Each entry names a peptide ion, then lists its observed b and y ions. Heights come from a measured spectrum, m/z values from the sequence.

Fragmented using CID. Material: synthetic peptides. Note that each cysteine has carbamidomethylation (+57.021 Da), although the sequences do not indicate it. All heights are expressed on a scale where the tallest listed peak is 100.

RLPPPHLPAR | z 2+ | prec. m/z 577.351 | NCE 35
175.119 12 y1
246.156 4 y2
270.192 28 b2
281.179 1 b5^2
297.180 3 y5^2
343.209 20 y3
345.706 8 y6^2
349.708 11 b6^2
367.245 8 b3
394.232 17 y7^2
406.250 18 b7^2
442.759 30 y8^2
456.293 15 y4
464.298 8 b4
490.295 20 b9^2
499.301 15 y9^2
561.351 29 b5
593.352 5 y5
690.405 13 y6
698.410 11 b6
787.457 14 y7
811.494 42 b7
884.510 100 y8
908.547 4 b8
979.584 22 b9
997.594 49 y9

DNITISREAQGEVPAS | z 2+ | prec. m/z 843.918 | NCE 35
274.140 30 y3
343.161 1 b3
373.208 12 y4
444.209 1 b4
465.238 1 b8^2
502.251 1 y5
522.259 1 y10^2
557.293 2 b5
559.272 3 y6
593.297 1 b11^2
622.318 1 y12^2
644.325 1 b6
657.818 10 b12^2
687.331 5 y7
707.352 19 b13^2
729.383 3 y14^2
755.878 6 b14^2
758.368 4 y8
786.405 4 y15^2
791.397 17 b15^2
800.426 5 b7
887.411 1 y9
929.469 2 b8
1000.506 7 b9
1043.512 2 y10
1128.564 11 b10
1130.544 4 y11
1185.586 1 b11
1243.628 1 y12
1314.628 24 b12
1344.675 1 y13
1413.697 100 b13
1457.759 1 y14
1510.750 1 b14

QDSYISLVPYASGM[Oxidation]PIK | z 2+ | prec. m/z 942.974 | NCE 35
331.125 1 b3
357.250 2 y3
490.250 1 y9^2
494.188 1 b4
504.285 1 y4
561.307 1 y5
596.326 1 y11^2
607.272 3 b5
648.339 4 y6
694.304 1 b6
696.384 1 y13^2
719.376 2 y7
777.915 1 y14^2
807.388 6 b7
821.431 1 y15^2
882.439 1 y8
906.457 24 b8
979.492 100 y9
1003.509 1 b9
1078.560 25 y10
1166.573 1 b10
1191.644 4 y11
1237.610 1 b11
1278.676 17 y12
1324.642 1 b12
1381.663 1 b13
1391.760 3 y13
1528.699 2 b14
1554.824 1 y14
1625.752 1 b15
1641.856 1 y15
1738.836 1 b16
1756.883 1 y16

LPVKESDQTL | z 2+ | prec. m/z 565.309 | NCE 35
211.144 8 b2
233.150 21 y2
284.179 1 b5^2
310.213 13 b3
361.208 6 y3
385.208 5 b7^2
438.307 7 b4
449.237 5 b8^2
460.240 4 y8^2
476.235 6 y4
499.761 59 b9^2
508.767 100 y9^2
654.382 11 b6
692.310 4 y6
769.409 21 b7
820.405 17 y7
897.468 45 b8
919.473 20 y8
998.515 11 b9
1016.526 7 y9

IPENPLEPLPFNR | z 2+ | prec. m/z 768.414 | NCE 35
289.162 1 y2
340.187 6 b3
372.214 1 y6^2
436.230 2 y3
454.230 14 b4
493.277 1 y8^2
533.283 29 y4
541.803 4 y9^2
551.282 4 b5
598.825 4 y10^2
646.367 2 y5
663.346 6 y11^2
664.366 8 b6
711.872 48 y12^2
743.420 100 y6
793.409 19 b7
872.462 21 y7
890.462 3 b8
985.547 8 y8
1003.546 10 b9
1082.599 60 y9
1100.599 1 b10
1196.642 11 y10
1247.667 1 b11
1325.685 8 y11
1361.710 1 b12
1422.738 1 y12

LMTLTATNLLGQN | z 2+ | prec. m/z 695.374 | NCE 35
245.132 1 b2
261.119 8 y2
318.141 37 y3
346.180 10 b3
431.225 39 y4
459.264 23 b4
544.309 29 y5
560.311 26 b5
631.348 60 b6
658.352 93 y6
732.396 45 b7
759.400 70 y7
830.437 59 y8
846.439 29 b8
931.484 56 y9
959.523 48 b9
1044.568 7 y10
1072.607 100 b10
1129.629 9 b11
1145.616 2 y11
1257.687 52 b12
1276.657 2 y12

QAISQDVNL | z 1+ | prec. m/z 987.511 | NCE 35
313.187 10 b3
345.213 2 y3
400.219 4 b4
460.240 5 y4
528.278 21 b5
588.299 19 y5
643.305 31 b6
675.331 66 y6
742.373 100 b7
788.415 32 y7
856.416 69 b8
859.452 4 y8

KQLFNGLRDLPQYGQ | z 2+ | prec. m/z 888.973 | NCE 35
257.161 1 b2
367.161 7 y3
370.245 3 b3
401.235 1 b7^2
479.285 1 b8^2
495.220 2 y4
517.313 3 b4
545.288 1 y9^2
592.273 70 y5
593.341 13 b10^2
631.356 3 b5
641.867 5 b11^2
688.378 6 b6
704.354 4 y12^2
705.357 45 y6
787.428 65 b13^2
801.462 15 b7
815.939 89 b14^2
820.384 2 y7
824.926 22 y14^2
957.563 9 b8
976.485 12 y8
1072.590 52 b9
1089.569 6 y9
1146.590 13 y10
1185.674 100 b10
1260.633 13 y11
1282.727 7 b11
1407.702 10 y12
1410.785 9 b12
1520.786 13 y13
1573.849 1 b13
1630.870 4 b14
1648.844 3 y14

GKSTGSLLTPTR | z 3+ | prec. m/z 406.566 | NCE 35
137.081 1 b3^2
175.119 1 y1
186.124 16 b2
187.113 7 y3^2
216.116 1 b5^2
237.637 14 y4^2
273.156 1 b3
276.167 2 y2
294.179 9 y5^2
316.174 9 b7^2
350.721 2 y6^2
373.219 100 y3
374.203 16 b4
394.237 2 y7^2
422.748 1 y8^2
423.240 26 b9^2
431.225 1 b5
473.272 1 y9^2
474.267 48 y4
516.788 2 y10^2
518.257 4 b6
522.290 3 b11^2
587.351 8 y5
631.341 12 b7
700.435 1 y6
744.425 6 b8
787.467 1 y7
844.489 1 y8
845.473 2 b9

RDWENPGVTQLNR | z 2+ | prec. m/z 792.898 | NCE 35
272.135 34 b2
289.162 3 y2
394.225 3 y7^2
402.246 17 y3
428.191 9 b7^2
442.751 16 y8^2
458.215 22 b3
499.773 3 y9^2
528.249 12 b9^2
530.305 25 y4
564.294 32 y10^2
587.257 65 b4
592.278 13 b10^2
631.352 18 y5
648.820 18 b11^2
657.333 24 y11^2
701.300 59 b5
714.847 15 y12^2
730.421 62 y6
787.442 8 y7
855.374 10 b7
884.495 53 y8
954.443 33 b8
998.538 100 y9
1055.490 3 b9
1127.580 14 y10
1183.549 26 b10
1296.633 14 b11
1313.660 72 y11
1410.676 19 b12
1428.687 23 y12

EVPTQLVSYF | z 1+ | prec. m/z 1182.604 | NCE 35
416.182 1 y3
427.219 1 b4
555.277 3 b5
628.334 3 y5
668.361 24 b6
756.393 1 y6
767.430 55 b7
854.462 24 b8
857.440 1 y7
954.493 100 y8
1017.525 71 b9